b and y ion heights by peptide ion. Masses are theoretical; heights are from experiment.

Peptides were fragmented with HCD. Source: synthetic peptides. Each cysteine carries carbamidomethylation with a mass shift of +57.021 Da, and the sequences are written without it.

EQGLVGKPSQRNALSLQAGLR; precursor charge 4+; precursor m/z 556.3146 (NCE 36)
755.926,1.00 (y14++)
416.262,0.52 (y4)
544.320,0.37 (y5)
848.484,0.31 (y16++)
345.224,0.22 (y3)
175.119,0.19 (y1)
744.436,0.12 (y7)
898.018,0.11 (y17++)
657.404,0.07 (y6)
839.965,0.05 (b16++)
707.400,0.05 (y13++)
819.974,0.05 (y15++)
288.203,0.04 (y2)
655.717,0.04 (y19+++)
258.108,0.03 (b2)
315.130,0.03 (b3)
428.214,0.03 (b4)
565.992,0.03 (y16+++)
939.513,0.02 (b18++)
739.907,0.02 (b14++)
783.423,0.02 (b15++)
1042.600,0.02 (y10)
857.520,0.02 (y8)
584.304,0.02 (b6)
599.015,0.02 (y17+++)
663.884,0.02 (y12++)

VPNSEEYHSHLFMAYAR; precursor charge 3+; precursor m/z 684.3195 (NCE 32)
927.915,1.00 (y15++)
758.365,0.89 (y6)
870.894,0.75 (y14++)
1095.540,0.44 (y9)
611.297,0.35 (y5)
976.441,0.34 (y16++)
1008.508,0.34 (y8)
616.803,0.25 (y10++)
698.335,0.24 (y11++)
762.856,0.22 (y12++)
480.257,0.19 (y4)
1232.599,0.18 (y10)
827.378,0.18 (y13++)
175.119,0.16 (y1)
504.758,0.13 (y8++)
197.128,0.12 (b2)
548.274,0.11 (y9++)
409.219,0.09 (y3)
1395.663,0.06 (y11)
590.755,0.05 (b10++)
956.411,0.04 (b8)
1043.443,0.03 (b9)
246.156,0.03 (y2)
1524.705,0.03 (y12)
647.297,0.02 (b11++)
311.171,0.02 (b3)
478.709,0.02 (b8++)
819.352,0.02 (b7)
398.203,0.02 (b4)
720.831,0.01 (b12++)

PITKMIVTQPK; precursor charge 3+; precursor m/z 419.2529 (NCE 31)
244.166,1.00 (y2)
572.340,0.87 (y5)
473.272,0.64 (y4)
816.465,0.43 (y7)
685.424,0.42 (y6)
571.327,0.30 (b5)
211.144,0.26 (b2)
147.113,0.23 (y1)
579.849,0.20 (y10++)
440.287,0.16 (b4)
523.307,0.16 (y9++)
472.784,0.14 (y8++)
312.192,0.11 (b3)
342.709,0.08 (b6++)
684.411,0.07 (b6)
944.560,0.07 (y8)
372.224,0.03 (y3)
286.674,0.02 (y5++)
220.647,0.02 (b4++)

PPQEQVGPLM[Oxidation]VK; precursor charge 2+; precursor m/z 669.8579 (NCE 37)
736.362,1.00 (b7)
580.273,0.51 (b5)
946.499,0.50 (b9)
147.113,0.48 (y1)
660.375,0.42 (y6)
246.181,0.40 (y2)
679.341,0.37 (b6)
452.214,0.29 (b4)
323.171,0.22 (b3)
393.217,0.20 (y3)
603.353,0.18 (y5)
759.443,0.15 (y7)
1016.544,0.13 (y9)
621.332,0.13 (y11++)
1093.535,0.10 (b10)
195.113,0.07 (b2)
887.502,0.05 (y8)
506.301,0.04 (y4)
1144.603,0.03 (y10)
1241.656,0.02 (y11)

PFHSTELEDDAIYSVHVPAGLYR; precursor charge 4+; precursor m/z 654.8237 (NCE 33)
676.378,1.00 (y6)
631.338,0.45 (y11++)
699.310,0.28 (b6)
912.505,0.24 (y8)
775.446,0.21 (y7)
812.394,0.16 (b7)
687.880,0.16 (y12++)
350.158,0.14 (b6++)
838.426,0.13 (y15++)
549.806,0.12 (y10++)
406.701,0.12 (b7++)
456.756,0.12 (y8++)
586.249,0.11 (b10++)
780.912,0.10 (y14++)
723.399,0.10 (y13++)
1098.605,0.09 (y10)
471.222,0.09 (b8++)
528.735,0.09 (b9++)
382.187,0.08 (b3)
175.119,0.07 (y1)
338.692,0.06 (y6++)
1242.527,0.06 (b11)
469.219,0.06 (b4)
1011.573,0.06 (y9)
1261.669,0.05 (y11)
579.325,0.05 (y5)
941.436,0.05 (b8)
678.309,0.05 (b12++)
902.947,0.04 (y16++)
570.267,0.04 (b5)
621.767,0.04 (b11++)
506.290,0.03 (y9++)
245.128,0.03 (b2)
285.637,0.02 (b5++)
1056.463,0.02 (b9)

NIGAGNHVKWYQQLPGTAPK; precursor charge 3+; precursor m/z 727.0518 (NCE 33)
570.325,1.00 (y6)
244.166,0.77 (y2)
976.510,0.56 (y18++)
228.134,0.50 (b2)
683.409,0.17 (y7)
147.113,0.17 (y1)
285.156,0.15 (b3)
315.203,0.15 (y3)
968.495,0.11 (b18++)
939.526,0.11 (y9)
1288.668,0.11 (y11)
912.481,0.10 (y16++)
1102.589,0.10 (y10)
811.467,0.10 (y8)
763.385,0.09 (b8)
1416.763,0.07 (y12)
413.214,0.07 (b5)
473.272,0.07 (y5)
826.949,0.06 (y14++)
708.885,0.06 (y12++)
237.140,0.06 (y5++)
948.000,0.06 (y17++)
285.666,0.06 (y6++)
805.415,0.04 (b14++)
758.420,0.04 (y13++)
748.873,0.04 (b13++)
1077.559,0.03 (b10)
891.480,0.03 (b9)
684.844,0.03 (b12++)
356.193,0.03 (b4)
416.250,0.03 (y4)
527.257,0.03 (b6)
1515.832,0.03 (y13)
644.838,0.02 (y11++)

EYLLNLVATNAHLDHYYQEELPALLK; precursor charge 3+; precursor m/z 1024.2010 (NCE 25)
1276.661,1.00 (y22++)
1113.563,0.96 (y19++)
1163.097,0.85 (y20++)
1219.639,0.79 (y21++)
1078.045,0.43 (y18++)
633.324,0.37 (b5)
746.408,0.32 (b6)
1016.002,0.27 (b17++)
845.477,0.19 (b7)
1027.521,0.18 (y17++)
541.371,0.15 (y5)
934.981,0.09 (y15++)
934.471,0.08 (b16++)
1366.725,0.07 (y11)
1209.074,0.07 (b20++)
1265.616,0.07 (b21++)
970.499,0.06 (y16++)
1406.203,0.06 (b24++)
916.514,0.05 (b8)
147.113,0.05 (y1)
260.197,0.05 (y2)

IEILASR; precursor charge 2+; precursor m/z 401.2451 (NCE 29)
559.356,1.00 (y5)
243.134,0.49 (b2)
688.399,0.48 (y6)
446.272,0.42 (y4)
333.188,0.23 (y3)
175.119,0.09 (y1)
356.218,0.05 (b3)
262.151,0.04 (y2)
280.182,0.01 (y5++)
223.640,0.01 (y4++)

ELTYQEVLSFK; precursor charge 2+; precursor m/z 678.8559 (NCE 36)
381.213,1.00 (y3)
494.297,0.73 (y4)
722.408,0.56 (y6)
850.467,0.47 (y7)
294.181,0.47 (y2)
243.134,0.43 (b2)
593.366,0.37 (y5)
147.113,0.37 (y1)
1013.530,0.29 (y8)
1114.578,0.27 (y9)
344.182,0.11 (b3)
507.269,0.03 (y8++)
635.304,0.03 (b5)

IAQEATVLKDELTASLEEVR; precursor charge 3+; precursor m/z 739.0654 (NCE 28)
952.005,1.00 (y17++)
887.483,0.77 (y16++)
1051.552,0.65 (y19++)
751.907,0.64 (y13++)
851.965,0.60 (y15++)
801.441,0.47 (y14++)
185.128,0.41 (b2)
1016.034,0.41 (y18++)
695.365,0.38 (y12++)
313.187,0.37 (b3)
842.462,0.32 (b16++)
442.230,0.19 (b4)

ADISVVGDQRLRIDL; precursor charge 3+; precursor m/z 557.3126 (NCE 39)
685.891,1.00 (y12++)
457.283,0.72 (y7++)
592.841,0.31 (y10++)
642.375,0.26 (y11++)
742.433,0.24 (y13++)
187.071,0.18 (b2)
543.307,0.11 (y9++)
799.947,0.08 (y14++)
516.314,0.05 (y4)
247.129,0.05 (y2)
300.155,0.04 (b3)
387.187,0.04 (b4)
132.102,0.04 (y1)
514.796,0.02 (y8++)
393.253,0.01 (y6++)
913.558,0.01 (y7)
1085.606,0.01 (y9)
486.256,0.01 (b5)
585.324,0.01 (b6)
360.213,0.01 (y3)
1184.675,0.01 (y10)

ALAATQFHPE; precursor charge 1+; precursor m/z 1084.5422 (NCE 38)
245.113,1.00 (y2)
256.166,0.91 (b3)
185.128,0.55 (b2)
327.203,0.33 (b4)
382.172,0.26 (y3)
428.250,0.24 (b5)
556.309,0.11 (b6)
703.377,0.08 (b7)
840.436,0.03 (b8)
529.241,0.02 (y4)
148.060,0.02 (y1)

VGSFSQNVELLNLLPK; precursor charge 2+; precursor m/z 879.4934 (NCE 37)
244.166,1.00 (y2)
244.129,0.22 (b3)
357.250,0.16 (y3)
157.097,0.16 (b2)
147.113,0.16 (y1)
584.377,0.10 (y5)
939.587,0.10 (y8)
697.461,0.07 (y6)
810.545,0.05 (y7)
470.334,0.05 (y4)
1152.699,0.05 (y10)
1038.656,0.04 (y9)
720.331,0.03 (b7)
606.288,0.03 (b6)
1061.526,0.02 (b10)
819.400,0.02 (b8)
1367.789,0.02 (y12)
948.442,0.02 (b9)
391.198,0.02 (b4)
478.230,0.01 (b5)
1280.757,0.01 (y11)
1174.610,0.01 (b11)
1288.653,0.01 (b12)
1401.737,0.01 (b13)

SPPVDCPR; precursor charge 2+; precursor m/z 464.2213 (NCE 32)
743.350,1.00 (y6)
420.705,0.21 (y7++)
432.202,0.17 (y3)
185.092,0.16 (b2)
372.179,0.15 (y6++)
646.298,0.11 (y5)
547.229,0.11 (y4)
175.119,0.05 (y1)
272.172,0.03 (y2)
282.145,0.02 (b3)
840.403,0.01 (y7)